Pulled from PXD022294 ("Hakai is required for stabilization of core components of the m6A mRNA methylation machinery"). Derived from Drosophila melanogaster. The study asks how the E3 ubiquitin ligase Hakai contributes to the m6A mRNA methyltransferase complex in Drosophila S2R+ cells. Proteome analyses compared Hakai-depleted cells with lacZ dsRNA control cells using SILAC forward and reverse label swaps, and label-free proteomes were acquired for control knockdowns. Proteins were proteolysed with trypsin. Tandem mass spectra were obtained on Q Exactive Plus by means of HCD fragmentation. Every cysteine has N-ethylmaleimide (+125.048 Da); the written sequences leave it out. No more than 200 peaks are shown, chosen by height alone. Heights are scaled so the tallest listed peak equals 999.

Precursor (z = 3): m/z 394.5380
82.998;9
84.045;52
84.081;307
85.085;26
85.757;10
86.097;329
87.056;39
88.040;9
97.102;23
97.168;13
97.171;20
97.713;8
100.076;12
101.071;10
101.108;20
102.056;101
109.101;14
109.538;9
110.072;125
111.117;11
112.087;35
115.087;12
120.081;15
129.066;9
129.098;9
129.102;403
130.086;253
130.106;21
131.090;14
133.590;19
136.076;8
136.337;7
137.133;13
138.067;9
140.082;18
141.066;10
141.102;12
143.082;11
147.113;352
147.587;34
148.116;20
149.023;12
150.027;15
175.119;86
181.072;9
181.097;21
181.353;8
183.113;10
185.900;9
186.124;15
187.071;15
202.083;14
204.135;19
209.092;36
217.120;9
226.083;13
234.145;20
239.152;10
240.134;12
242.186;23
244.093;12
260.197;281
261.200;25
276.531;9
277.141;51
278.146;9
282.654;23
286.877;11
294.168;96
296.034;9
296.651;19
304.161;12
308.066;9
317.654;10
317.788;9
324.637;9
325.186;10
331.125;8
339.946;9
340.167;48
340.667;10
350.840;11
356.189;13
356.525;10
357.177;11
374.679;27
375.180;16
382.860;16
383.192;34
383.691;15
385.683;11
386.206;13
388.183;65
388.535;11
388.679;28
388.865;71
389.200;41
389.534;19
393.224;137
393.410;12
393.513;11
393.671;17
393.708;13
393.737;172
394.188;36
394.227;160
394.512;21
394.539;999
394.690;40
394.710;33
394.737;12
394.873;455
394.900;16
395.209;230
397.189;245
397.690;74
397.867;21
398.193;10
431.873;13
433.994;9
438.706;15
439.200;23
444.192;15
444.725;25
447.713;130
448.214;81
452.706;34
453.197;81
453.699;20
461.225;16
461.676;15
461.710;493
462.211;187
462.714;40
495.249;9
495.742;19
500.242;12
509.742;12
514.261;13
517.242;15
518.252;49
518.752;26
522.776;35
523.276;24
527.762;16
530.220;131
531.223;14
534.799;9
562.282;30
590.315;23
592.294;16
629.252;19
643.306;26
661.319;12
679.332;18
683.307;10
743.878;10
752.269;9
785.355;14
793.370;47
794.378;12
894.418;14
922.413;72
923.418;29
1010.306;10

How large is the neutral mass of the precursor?
1180.592 Da, found by subtracting 1.00728 from the m/z and multiplying the difference by 3.

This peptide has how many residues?
It has 10 residues.

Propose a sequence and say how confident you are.
#1 HRPSNSNELK | 0.99

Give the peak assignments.
y1	147.113
y2	260.197
y5	590.315
y8(2+)	444.725
y9(2+)	522.776
b2	294.168
b2(2+)	147.587
b5	592.294
b5(2+)	296.651
b6	679.332
b6(2+)	340.167
b7	793.370
b7(2+)	397.189
b8	922.413
b8(2+)	461.710
b9(2+)	518.252
y1-18	129.102
y1-17	130.086
y2-18	242.186
y9-17(2+)	514.261
b2-17	277.141
b4-17	461.225
b6-18	661.319
b7-18(2+)	388.183
b7-17(2+)	388.679
b8-18(2+)	452.706
b8-17(2+)	453.197
b9-17(2+)	509.742
a8	894.418
parent-18(3+)	388.535
parent-17(3+)	388.865
parent(3+)	394.539
int SN	202.083
int NE-18	226.083
int NE	244.093
int SNE	331.125
int NEL	357.177
int PSNSNE	629.252
imm(E-18)	84.045
imm(K-17)	84.081
imm(L/I)	86.097
imm(N)	87.056
imm(K)	101.108
imm(E)	102.056
imm(H)	110.072
imm(R-17)	112.087
imm(K-17) M+1	85.085
y1-18 M+1	130.106
y1-17 M+1	131.090
y1 M+1	148.116
y2 M+1	261.200
b2-17 M+1	278.146
b6(2+) M+1	340.667
parent-17(3+) M+1	389.200
parent-17(3+) M+2	389.534
b7(2+) M+1	397.690
b7(2+) M+2	398.193
b8-17(2+) M+1	453.699
b8(2+) M+1	462.211
b8(2+) M+2	462.714
b9(2+) M+1	518.752
y9(2+) M+1	523.276
b7 M+1	794.378
b8 M+1	923.418

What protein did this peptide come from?
Rho-associated protein kinase (Rok, Q9U779), residues 449 to 458.